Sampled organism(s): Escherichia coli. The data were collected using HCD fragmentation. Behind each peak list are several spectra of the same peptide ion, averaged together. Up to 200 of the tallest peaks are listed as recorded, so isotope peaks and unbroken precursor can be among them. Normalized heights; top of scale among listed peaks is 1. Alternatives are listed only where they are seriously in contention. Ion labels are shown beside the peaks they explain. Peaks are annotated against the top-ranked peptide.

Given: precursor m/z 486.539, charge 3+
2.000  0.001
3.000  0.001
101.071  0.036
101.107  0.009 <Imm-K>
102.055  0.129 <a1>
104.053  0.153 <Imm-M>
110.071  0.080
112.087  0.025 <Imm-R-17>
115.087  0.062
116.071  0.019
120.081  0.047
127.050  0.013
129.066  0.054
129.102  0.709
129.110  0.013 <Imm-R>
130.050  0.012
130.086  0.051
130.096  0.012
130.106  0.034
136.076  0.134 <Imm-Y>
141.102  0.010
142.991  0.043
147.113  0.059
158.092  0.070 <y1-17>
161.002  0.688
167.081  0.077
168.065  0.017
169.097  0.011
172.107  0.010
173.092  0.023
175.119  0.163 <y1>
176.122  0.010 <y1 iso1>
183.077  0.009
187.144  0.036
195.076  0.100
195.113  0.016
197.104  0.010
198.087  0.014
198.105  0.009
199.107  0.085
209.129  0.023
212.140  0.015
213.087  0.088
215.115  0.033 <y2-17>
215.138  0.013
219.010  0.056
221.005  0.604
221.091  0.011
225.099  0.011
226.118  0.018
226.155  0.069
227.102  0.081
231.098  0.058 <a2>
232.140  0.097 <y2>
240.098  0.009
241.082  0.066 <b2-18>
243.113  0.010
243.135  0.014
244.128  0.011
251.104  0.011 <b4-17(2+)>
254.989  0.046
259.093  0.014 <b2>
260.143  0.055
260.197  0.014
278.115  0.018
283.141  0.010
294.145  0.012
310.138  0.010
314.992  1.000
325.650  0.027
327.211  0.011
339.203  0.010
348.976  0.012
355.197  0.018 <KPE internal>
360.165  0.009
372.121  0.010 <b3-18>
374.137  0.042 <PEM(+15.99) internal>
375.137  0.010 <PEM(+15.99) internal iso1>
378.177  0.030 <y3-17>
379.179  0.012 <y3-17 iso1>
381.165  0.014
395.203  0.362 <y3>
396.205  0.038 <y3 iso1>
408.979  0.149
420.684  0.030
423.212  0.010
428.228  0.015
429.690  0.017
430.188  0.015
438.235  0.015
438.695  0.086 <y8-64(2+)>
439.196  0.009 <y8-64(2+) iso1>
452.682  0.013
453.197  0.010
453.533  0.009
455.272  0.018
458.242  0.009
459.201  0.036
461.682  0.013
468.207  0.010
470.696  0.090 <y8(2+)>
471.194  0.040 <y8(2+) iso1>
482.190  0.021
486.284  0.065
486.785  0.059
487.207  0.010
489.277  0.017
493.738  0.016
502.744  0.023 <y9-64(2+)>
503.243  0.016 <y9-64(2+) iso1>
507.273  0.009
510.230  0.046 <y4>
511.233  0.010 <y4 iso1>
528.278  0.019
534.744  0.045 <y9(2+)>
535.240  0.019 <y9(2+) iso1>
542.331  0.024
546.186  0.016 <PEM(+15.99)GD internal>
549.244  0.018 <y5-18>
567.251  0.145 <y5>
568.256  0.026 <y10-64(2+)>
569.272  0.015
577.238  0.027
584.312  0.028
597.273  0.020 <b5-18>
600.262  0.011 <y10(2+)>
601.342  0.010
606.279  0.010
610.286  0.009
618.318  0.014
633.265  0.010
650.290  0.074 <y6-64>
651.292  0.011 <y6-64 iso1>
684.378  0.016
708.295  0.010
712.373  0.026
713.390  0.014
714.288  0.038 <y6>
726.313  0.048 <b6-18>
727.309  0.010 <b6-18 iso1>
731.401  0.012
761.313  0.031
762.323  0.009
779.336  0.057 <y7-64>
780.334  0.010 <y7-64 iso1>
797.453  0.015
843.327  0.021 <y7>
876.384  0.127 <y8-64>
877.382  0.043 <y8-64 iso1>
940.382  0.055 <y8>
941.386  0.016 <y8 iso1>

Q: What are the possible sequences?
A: EEMKPEM(+15.99)GDYGR
P(correct): 99%

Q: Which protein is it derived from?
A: Uncharacterized oxidoreductase YhhX (yhhX, P46853), residues 289 to 300.

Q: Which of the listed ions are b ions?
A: b2.

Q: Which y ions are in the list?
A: y1, y2, y3, y4, y5, y6, y7, y8, y9 and y10.